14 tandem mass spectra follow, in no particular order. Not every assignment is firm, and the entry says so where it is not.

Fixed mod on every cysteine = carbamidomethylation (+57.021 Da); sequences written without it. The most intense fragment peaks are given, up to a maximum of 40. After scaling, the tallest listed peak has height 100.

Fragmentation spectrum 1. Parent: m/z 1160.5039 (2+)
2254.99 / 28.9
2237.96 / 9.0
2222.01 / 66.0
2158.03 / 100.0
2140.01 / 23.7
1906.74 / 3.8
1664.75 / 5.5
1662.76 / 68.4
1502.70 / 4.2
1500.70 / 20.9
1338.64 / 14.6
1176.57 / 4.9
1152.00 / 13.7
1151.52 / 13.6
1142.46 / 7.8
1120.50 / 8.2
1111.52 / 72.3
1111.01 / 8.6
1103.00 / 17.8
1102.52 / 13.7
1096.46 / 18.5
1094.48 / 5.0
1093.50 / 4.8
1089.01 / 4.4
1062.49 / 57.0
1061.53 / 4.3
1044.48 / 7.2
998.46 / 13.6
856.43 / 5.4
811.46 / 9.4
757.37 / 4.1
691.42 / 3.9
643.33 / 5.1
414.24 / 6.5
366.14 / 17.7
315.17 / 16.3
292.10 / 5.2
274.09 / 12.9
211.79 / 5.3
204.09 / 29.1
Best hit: NSLVTGGEDDR(+6.02)M(+15.99)S(+79.97)VNSGSSSSK(+4.03)
Conf.: 0.50
Lower-ranked matches: NSLVT(+79.97)GGEDDR(+6.02)M(+15.99)SVNSGSSSSK(+4.03) [0.10]
Interpreted peaks, taking the likeliest candidate:
mz,ion
315.17,b3+
414.24,b4+
643.33,y7+
757.37,y8+
856.43,y9+
1094.48,y21-H2O++
1111.52,precursor-H3PO4++
1151.52,precursor-H2O++
1152.00,precursor-NH3++
1906.74,y18+

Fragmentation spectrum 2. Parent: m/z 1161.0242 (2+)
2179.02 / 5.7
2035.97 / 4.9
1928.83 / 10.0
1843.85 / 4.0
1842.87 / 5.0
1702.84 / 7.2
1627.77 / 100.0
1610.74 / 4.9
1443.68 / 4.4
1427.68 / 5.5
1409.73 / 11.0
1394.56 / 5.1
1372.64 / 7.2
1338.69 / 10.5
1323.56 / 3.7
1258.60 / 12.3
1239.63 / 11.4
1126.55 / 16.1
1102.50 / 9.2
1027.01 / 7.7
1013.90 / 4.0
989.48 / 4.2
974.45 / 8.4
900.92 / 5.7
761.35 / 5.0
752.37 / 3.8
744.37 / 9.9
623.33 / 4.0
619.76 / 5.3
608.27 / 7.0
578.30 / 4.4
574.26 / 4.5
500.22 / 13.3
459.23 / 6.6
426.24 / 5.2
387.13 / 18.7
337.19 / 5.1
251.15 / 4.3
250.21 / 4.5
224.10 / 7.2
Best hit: S(+79.97)TPLSQPSANGVQTEGLDYDR(+6.02)
Conf.: 0.65
Lower-ranked matches: ST(+79.97)PLSQPSANGVQTEGLDYDR(+6.02) [0.30]
Taxon: Homo sapiens
Interpreted peaks, taking the likeliest candidate:
mz,ion
426.24,int. PLSQ
459.23,y3+
574.26,y4+
744.37,y6+
974.45,y8+
1027.01,y19++
1102.50,y9+
1258.60,y11+
1372.64,y12+
1443.68,y13+
1610.74,y15-NH3+
1627.77,y15+
1842.87,y17+
2035.97,y19-NH3+

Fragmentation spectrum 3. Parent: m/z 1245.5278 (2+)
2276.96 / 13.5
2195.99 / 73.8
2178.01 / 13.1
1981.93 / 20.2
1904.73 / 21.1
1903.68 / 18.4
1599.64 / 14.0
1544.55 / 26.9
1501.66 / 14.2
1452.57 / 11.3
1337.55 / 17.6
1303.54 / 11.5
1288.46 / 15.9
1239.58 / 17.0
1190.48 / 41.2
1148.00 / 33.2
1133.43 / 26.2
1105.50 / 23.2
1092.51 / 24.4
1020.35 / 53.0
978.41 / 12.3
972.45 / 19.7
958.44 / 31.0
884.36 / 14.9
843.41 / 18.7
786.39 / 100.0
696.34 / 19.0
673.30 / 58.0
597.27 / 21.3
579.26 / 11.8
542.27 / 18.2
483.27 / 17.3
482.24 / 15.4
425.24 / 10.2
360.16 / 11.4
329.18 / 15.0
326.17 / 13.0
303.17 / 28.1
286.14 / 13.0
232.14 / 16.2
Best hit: LS(+79.97)PDFMIGEEDDDLMDVALIGN selected as M+1
Conf.: 0.90
Modifications: phosphorylation on S2 | Taxon: Homo sapiens
Interpreted peaks:
mz,ion
286.14,y3-NH3+
303.17,y3+
360.16,int. PDF
542.27,b5-H3PO4+
673.30,b6-H3PO4+
786.39,b7-H3PO4+
843.41,b8-H3PO4+
884.36,b7+
972.45,b9-H3PO4+
1544.55,b13+
1903.68,b16+

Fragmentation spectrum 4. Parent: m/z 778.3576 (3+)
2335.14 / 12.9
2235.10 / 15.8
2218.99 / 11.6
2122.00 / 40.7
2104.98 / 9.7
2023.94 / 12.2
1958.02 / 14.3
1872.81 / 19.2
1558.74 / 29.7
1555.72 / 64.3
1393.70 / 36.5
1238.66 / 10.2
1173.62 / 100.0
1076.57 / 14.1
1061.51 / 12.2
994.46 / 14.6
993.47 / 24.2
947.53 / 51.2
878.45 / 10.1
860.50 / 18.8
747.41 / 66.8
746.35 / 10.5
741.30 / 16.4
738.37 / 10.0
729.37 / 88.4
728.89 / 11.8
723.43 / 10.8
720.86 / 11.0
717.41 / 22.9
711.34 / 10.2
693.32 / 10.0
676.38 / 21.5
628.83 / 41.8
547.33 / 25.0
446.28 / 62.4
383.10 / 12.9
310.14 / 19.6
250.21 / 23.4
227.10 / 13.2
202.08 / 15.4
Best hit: LPELSHPQS(+79.97)DGVDSTSHTDVK(+4.03)
Conf.: 0.75
Lower-ranked matches: LPELS(+79.97)HPQSDGVDSTSHTDVK(+4.03) [0.10]
Taxon: Homo sapiens
Interpreted peaks, taking the likeliest candidate:
mz,ion
250.21,y2+
878.45,y8+
993.47,y9+
1061.51,y20-H3PO4++
1558.74,y15-H3PO4+
2122.00,y20-H3PO4+

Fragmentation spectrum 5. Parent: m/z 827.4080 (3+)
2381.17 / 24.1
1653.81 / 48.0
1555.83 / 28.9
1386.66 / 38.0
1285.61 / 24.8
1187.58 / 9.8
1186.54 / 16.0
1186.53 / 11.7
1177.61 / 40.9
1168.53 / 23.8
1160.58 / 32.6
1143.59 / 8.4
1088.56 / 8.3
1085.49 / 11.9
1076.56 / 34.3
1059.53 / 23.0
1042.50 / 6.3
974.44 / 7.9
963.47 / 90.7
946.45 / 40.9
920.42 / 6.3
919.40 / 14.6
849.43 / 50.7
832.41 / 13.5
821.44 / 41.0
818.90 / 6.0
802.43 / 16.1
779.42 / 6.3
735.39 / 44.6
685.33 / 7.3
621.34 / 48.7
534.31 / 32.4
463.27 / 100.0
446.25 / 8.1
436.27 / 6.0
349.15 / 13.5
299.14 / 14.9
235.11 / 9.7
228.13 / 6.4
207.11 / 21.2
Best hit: AYNLNR(+6.02)T(+79.97)PSTVTLNNNSAPANR(+6.02)
Conf.: 0.98
Modifications: a heavy SILAC label on R6, phosphorylation on T7 and a heavy SILAC label on R22 | Taxon: Homo sapiens
Interpreted peaks:
mz,ion
207.11,a2+
228.13,int. NL
235.11,b2+
349.15,b3+
446.25,y4-NH3+
463.27,y4+
534.31,y5+
621.34,y6+
735.39,y7+
821.44,b7-H3PO4+
832.41,y8-NH3+
849.43,y8+
946.45,y9-NH3+
963.47,y9+
1059.53,y10-NH3+
1076.56,y10+
1085.49,b9-H2O+
1160.58,y11-NH3+
1177.61,y11+
1186.53,b10-H2O+
1285.61,b11-H2O+
1386.66,b12-H2O+

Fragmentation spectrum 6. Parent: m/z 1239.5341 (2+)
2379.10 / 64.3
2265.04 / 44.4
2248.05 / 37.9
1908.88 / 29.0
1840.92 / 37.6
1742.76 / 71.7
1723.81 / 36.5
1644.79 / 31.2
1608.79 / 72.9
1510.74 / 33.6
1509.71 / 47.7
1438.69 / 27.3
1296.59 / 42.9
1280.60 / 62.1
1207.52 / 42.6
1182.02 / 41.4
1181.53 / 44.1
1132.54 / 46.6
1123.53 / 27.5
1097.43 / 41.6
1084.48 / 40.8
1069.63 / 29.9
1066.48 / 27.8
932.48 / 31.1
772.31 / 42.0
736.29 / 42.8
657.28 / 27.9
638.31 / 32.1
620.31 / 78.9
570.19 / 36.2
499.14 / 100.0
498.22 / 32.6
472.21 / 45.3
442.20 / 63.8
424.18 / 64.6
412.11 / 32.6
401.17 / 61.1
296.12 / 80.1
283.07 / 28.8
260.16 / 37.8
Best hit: VGDST(+79.97)PVSEK(+4.03)PVSAAVDANASES(+79.97)P
Conf.: 0.70
Lower-ranked matches: VGDS(+79.97)TPVSEK(+4.03)PVSAAVDANASES(+79.97)P [0.25]
Taxon: Homo sapiens
Interpreted peaks, taking the likeliest candidate:
mz,ion
283.07,y2+
401.17,y4-H3PO4+
412.11,y3+
442.20,b5-H3PO4+
472.21,y5-H3PO4+
499.14,y4+
570.19,y5+
638.31,b7-H3PO4+
657.28,y7-H3PO4+
736.29,b7+
772.31,y8-H3PO4+
1066.48,b10-H2O+
1084.48,b10+
1181.53,b11+
1182.02,b23++
1280.60,b12+
1296.59,y14-H3PO4+
1438.69,b14+
1509.71,b15+
1608.79,b16+
1644.79,y17-H3PO4+
1723.81,b17+
1742.76,y17+
1840.92,y19-H3PO4+
1908.88,b19+
2265.04,b23-H3PO4+

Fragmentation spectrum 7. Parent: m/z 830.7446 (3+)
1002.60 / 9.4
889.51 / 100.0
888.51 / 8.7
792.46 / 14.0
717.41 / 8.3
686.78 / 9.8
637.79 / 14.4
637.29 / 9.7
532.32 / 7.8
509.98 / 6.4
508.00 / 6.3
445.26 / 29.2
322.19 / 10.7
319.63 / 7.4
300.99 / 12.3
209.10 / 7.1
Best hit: AHLPLGQSNS(+79.97)CGSVLPPSLAAMAK(+4.03)
Conf.: 0.30
Lower-ranked matches: AHLPLGQSNSCGS(+79.97)VLPPSLAAMAK(+4.03) [0.30]; AHLPLGQS(+79.97)NSCGSVLPPSLAAMAK(+4.03) [0.25]
Taxon: Homo sapiens
Interpreted peaks, taking the likeliest candidate:
mz,ion
209.10,b2+
322.19,b3+
445.26,y9++
532.32,b5+
717.41,b7+
792.46,y8+
889.51,y9+
1002.60,y10+

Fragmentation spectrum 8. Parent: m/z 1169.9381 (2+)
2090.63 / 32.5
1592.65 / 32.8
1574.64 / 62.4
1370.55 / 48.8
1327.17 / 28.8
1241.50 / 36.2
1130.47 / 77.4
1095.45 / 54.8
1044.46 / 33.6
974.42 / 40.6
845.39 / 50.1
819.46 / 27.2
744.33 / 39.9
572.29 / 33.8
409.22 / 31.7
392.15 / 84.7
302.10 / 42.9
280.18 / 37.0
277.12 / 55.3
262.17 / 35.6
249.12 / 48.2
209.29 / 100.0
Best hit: FEDEGAGFEES(+79.97)SETGDYEEK(+4.03)
Conf.: 0.50
Lower-ranked matches: FEDEGAGFEESS(+79.97)ETGDYEEK(+4.03) [0.45]
Taxon: Homo sapiens
Interpreted peaks, taking the likeliest candidate:
mz,ion
249.12,a2+
262.17,y2-H2O+
277.12,b2+
280.18,y2+
302.10,int. DEG
392.15,b3+
409.22,y3+
572.29,y4+
744.33,y6+
845.39,y7+
974.42,y8+
1130.47,y10-H3PO4+
1592.65,y14-H3PO4+

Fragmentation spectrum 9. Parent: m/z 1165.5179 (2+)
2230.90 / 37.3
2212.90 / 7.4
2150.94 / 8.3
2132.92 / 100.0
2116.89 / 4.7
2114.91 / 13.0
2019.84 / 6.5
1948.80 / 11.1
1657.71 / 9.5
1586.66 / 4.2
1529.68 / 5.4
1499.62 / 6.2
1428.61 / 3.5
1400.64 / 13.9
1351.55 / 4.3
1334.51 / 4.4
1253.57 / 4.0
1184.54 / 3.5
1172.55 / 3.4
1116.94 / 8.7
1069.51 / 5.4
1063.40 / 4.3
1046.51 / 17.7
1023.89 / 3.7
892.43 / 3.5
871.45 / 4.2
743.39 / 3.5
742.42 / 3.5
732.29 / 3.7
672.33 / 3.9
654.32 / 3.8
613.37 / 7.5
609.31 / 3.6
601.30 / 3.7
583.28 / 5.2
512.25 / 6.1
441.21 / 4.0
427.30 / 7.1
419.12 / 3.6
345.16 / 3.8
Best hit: R(+6.02)IACEEEFSDSEEEGEGGR(+6.02)K(+4.03)
Conf.: 0.60
Interpreted peaks:
mz,ion
427.30,y4+
613.37,y6+
742.42,y7+
871.45,y8+
1069.51,y10-H2O+
1184.54,y11-H2O+
2150.94,y19-NH3+

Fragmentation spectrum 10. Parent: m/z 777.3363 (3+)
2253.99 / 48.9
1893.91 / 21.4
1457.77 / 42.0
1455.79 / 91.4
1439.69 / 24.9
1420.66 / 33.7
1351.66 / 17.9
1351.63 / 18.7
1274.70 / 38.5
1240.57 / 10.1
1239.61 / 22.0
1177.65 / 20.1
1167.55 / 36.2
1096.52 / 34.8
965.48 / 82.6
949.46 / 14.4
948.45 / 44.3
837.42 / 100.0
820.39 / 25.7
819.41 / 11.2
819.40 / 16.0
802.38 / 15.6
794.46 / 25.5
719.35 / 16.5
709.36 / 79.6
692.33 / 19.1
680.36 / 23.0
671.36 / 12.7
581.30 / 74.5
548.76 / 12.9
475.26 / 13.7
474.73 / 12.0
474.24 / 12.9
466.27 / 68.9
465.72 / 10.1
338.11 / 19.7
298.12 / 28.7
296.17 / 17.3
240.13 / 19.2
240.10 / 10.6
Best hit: VAS(+79.97)PMNK(+4.03)S(+79.97)PSAMQQQDGLDR(+6.02)
Conf.: 0.95
Modifications: phosphorylation on S3, a SILAC label on K7, phosphorylation on S8 and a heavy SILAC label on R20 | Taxon: Homo sapiens
Interpreted peaks:
mz,ion
240.13,b3-H3PO4+
296.17,y2+
338.11,b3+
466.27,y4+
474.24,y8-H2O++
474.73,y8-NH3++
548.76,y9++
581.30,y5+
692.33,y6-NH3+
709.36,y6+
819.40,y7-H2O+
820.39,y7-NH3+
837.42,y7+
948.45,y8-NH3+
965.48,y8+
1096.52,y9+
1167.55,y10+
1351.63,y12+
1420.66,y13-H3PO4+

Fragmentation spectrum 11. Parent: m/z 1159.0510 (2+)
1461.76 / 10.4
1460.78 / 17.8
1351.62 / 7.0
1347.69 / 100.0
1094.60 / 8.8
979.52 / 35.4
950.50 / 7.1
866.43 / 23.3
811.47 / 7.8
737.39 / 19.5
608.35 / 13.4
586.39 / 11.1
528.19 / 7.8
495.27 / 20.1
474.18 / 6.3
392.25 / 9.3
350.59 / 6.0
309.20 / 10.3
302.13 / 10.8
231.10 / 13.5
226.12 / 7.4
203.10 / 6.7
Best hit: IATETDQIGS(+79.97)EIIEELGEQR(+6.02)
Conf.: 0.90
Modifications: phosphorylation on S10 and a heavy SILAC label on R20 | Taxon: Homo sapiens
Interpreted peaks:
mz,ion
203.10,int. TE-CO
231.10,int. TE
302.13,int. ATE
309.20,y2+
474.18,int. ETDQ
495.27,y4+
608.35,y5+
737.39,y6+
866.43,y7+
979.52,y8+
1347.69,y12-H3PO4+
1460.78,y13-H3PO4+

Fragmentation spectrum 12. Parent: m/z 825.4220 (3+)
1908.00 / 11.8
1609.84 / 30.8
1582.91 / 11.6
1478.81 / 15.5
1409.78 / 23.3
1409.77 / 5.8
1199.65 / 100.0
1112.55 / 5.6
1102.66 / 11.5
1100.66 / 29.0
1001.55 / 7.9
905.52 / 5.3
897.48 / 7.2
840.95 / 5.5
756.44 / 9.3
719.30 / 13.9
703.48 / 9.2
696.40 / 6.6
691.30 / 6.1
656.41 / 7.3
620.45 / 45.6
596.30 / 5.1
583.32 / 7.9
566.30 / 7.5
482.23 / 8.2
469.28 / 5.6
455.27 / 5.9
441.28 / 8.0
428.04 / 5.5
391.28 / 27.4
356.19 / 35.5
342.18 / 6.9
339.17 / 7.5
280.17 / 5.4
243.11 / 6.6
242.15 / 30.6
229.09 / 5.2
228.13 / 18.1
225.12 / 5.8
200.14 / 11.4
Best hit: LQNINLAMS(+79.97)PLPTAET(+79.97)PK(+4.03)PLR(+6.02)
Conf.: 0.99
Modifications: phosphorylation on S9, phosphorylation on T16, a SILAC label on K18 and a heavy SILAC label on R21 | Taxon: Homo sapiens
Interpreted peaks:
mz,ion
200.14,int. NI-CO
225.12,b2-NH3+
228.13,int. NI
242.15,b2+
243.11,int. QN
339.17,b3-NH3+
342.18,int. NIN
356.19,b3+
391.28,y3+
441.28,a4+
469.28,b4+
566.30,b5-NH3+
583.32,b5+
620.45,y5+
656.41,y12-H3PO4++
696.40,b6+
703.48,y6-H3PO4+
897.48,y16-H3PO4++
1001.55,y8+
1199.65,y10+
1409.78,y12+
1478.81,y13-H3PO4+
1609.84,y14-H3PO4+
1908.00,y17-H3PO4+

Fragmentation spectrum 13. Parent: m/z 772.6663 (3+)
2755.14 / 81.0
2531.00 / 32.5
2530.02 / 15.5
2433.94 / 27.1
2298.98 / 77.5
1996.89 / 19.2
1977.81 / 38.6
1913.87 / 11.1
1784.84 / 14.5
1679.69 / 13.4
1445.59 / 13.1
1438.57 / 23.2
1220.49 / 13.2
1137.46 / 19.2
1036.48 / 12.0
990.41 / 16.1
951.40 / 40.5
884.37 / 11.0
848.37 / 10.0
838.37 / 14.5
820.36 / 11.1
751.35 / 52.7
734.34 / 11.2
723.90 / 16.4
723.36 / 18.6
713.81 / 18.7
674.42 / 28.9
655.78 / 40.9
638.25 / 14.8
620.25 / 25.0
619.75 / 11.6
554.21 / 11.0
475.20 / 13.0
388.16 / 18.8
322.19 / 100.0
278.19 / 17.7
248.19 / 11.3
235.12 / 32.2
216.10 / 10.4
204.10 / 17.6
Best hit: YSHSYLSDS(+79.97)DTEAK(+4.03)LTETNA
Conf.: 0.80
Lower-ranked matches: YSHSYLSDSDT(+79.97)EAK(+4.03)LTETNA [0.15]
Taxon: Homo sapiens
Interpreted peaks, taking the likeliest candidate:
mz,ion
204.10,y2+
388.16,b3+
475.20,b4+
619.75,b11-H3PO4++
620.25,b5-H2O+
638.25,b5+
734.34,y14-H3PO4++
751.35,b6+
820.36,b7-H2O+
838.37,b7+
1137.46,b10-H3PO4+
1438.57,b13-H3PO4+
1784.84,b16-H3PO4+
1913.87,b17-H3PO4+

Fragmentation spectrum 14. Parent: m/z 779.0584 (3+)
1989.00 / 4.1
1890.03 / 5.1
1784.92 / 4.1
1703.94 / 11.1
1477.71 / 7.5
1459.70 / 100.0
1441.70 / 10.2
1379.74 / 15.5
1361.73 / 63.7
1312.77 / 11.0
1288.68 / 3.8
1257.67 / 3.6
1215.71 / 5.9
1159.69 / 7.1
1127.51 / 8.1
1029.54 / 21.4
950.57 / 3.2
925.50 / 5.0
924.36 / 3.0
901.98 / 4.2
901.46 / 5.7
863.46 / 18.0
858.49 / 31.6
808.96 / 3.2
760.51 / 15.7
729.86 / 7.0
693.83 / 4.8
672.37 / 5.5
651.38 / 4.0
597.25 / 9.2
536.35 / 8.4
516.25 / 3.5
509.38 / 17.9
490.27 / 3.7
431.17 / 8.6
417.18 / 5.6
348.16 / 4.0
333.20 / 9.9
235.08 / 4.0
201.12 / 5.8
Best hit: SLM(+15.99)SVSGAETVNGEVPAT(+79.97)PVK(+4.03)R(+6.02)
Conf.: 0.90
Modifications: oxidation on M3, phosphorylation on T18, a SILAC label on K21 and a heavy SILAC label on R22 | Taxon: Homo sapiens
Interpreted peaks:
mz,ion
201.12,b2+
348.16,b3+
417.18,b4-H2O+
509.38,y4+
516.25,b5-H2O+
760.51,y7-H3PO4+
808.96,y16-H3PO4++
858.49,y7+
901.46,y17++
1159.69,y11-H3PO4+
1257.67,y11+
1703.94,y17-H3PO4+
1890.03,y19-H3PO4+

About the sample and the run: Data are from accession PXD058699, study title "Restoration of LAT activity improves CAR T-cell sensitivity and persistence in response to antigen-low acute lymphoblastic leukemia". The sample was obtained from Homo sapiens. Digestion enzyme: trypsin. Mass spectrometer used: Q Exactive HF-X. Processing: isotope clusters collapsed and converted to charge 1; other peaks left as measured.